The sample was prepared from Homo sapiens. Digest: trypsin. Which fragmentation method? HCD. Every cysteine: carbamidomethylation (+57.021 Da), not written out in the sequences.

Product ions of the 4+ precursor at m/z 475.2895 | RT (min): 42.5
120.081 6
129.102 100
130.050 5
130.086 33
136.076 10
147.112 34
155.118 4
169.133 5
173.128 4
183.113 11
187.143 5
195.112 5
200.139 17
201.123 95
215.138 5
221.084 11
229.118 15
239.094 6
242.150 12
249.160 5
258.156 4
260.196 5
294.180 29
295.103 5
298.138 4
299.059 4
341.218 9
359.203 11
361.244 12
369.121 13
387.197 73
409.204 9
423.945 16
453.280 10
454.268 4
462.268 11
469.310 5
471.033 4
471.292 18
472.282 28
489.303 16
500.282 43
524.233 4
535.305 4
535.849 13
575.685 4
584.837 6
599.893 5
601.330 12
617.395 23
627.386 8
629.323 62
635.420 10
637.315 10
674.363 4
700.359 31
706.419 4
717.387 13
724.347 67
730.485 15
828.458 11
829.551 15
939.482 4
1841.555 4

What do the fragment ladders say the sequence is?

Precursor record: m/z 475.2895 | charge 4+ | neutral mass 1897.129 Da.

The y ladder begins at 19.018 (water plus a proton) and is read from the C-terminus:
y1 147.112: +128.094 = K
y2 260.196: +113.084 = L/I
y3 361.244: +101.048 = T
y4 489.303: +128.059 = Q
y5 617.395: +128.092 = K
y6 730.485: +113.090 = L/I
y7 829.551: +99.066 = V
MH+ exceeds the last y ion by 1068.59, corresponding to a gap of unknown composition

With a proton (1.007) as the starting point, the b ladder from the N-terminus reads:
b2 258.156: +257.149 = possibly E + K, or R + T (order not shown)
b3 387.197: +129.041 = E
b4 500.282: +113.085 = L/I
b5 629.323: +129.041 = E
b6 700.359: +71.036 = A
b7 828.458: +128.099 = K

Given the precursor mass, the b ion at 828.458 and the y ion at 829.551 break bonds that are 241.13 apart: possibly L/I + Q (order not shown)

From these steps alone: (257.149 Da)ELEAK(241.13 Da)VLKQTLK. L is written for L/I.

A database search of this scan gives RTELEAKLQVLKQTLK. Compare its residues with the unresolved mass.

257.149 Da is RT, whose residues add up to 257.149.
241.13 Da is LQ, whose residues add up to 241.143.
The peptide's calculated mass is 1897.136 Da.

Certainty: very high
Explained peaks: y1-H2O (129.102), y1-NH3 (130.086), y1 (147.112), int. TL-CO (187.143), int. AK (200.139), int. TL (215.138), int. LQ (242.150), b2 (258.156), y2 (260.196), int. LQV (341.218), a3 (359.203), y3 (361.244), b3 (387.197), y11 3+ (423.945), b8-H2O 2+ (462.268), int. KLQV (469.310), precursor-NH3 4+ (471.033), y4-H2O (471.292), y4-NH3 (472.282), y4 (489.303), b4 (500.282), b9 2+ (535.305), y9 2+ (535.849), b10 2+ (584.837), y10 2+ (599.893), a5 (601.330), y5 (617.395), b5 (629.323), y11 2+ (635.420), b6 (700.359), y6 (730.485), b7 (828.458), y7 (829.551)